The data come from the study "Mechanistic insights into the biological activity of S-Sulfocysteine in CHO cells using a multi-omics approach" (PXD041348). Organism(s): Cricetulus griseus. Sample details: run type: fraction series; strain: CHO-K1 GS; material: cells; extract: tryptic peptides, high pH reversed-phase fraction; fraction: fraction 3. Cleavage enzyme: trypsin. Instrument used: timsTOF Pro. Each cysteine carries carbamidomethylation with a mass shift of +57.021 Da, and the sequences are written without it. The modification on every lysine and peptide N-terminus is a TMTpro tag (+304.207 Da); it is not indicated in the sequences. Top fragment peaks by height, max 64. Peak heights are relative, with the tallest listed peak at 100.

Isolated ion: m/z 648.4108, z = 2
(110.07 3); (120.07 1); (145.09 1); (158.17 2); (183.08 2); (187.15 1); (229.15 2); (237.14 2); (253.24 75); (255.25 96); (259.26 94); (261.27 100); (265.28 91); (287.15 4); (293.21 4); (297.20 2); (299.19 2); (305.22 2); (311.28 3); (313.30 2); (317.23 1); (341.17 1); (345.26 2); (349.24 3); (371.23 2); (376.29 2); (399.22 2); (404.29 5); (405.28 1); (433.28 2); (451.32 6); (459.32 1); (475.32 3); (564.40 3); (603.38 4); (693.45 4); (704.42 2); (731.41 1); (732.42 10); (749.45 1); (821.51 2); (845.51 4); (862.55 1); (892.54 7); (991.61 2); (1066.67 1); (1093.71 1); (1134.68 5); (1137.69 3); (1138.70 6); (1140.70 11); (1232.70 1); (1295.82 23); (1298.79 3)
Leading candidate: VAAGELK (prob. 0.90)
Modifications: only the fixed ones
Molecular formula: C46[13C]14H104N10[15N]4O16
Precursor error: -2.7 ppm
Matched intensity: 12%
Backbone bonds with an ion: 5 of 6
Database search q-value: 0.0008
Observed mass: 1294.807 Da
Order not shown by the fragments: A3-G4
Fragment ions: 305.22 is tag ion, 376.29 is a1, 404.29 is b1, 451.32 is y1, 475.32 is b2, 564.40 is y2, 603.38 is b4, 693.45 is y3, 704.42 is a5, 732.42 is b5, 821.51 is y5, 845.51 is b6, 892.54 is y6, 1295.82 is precursor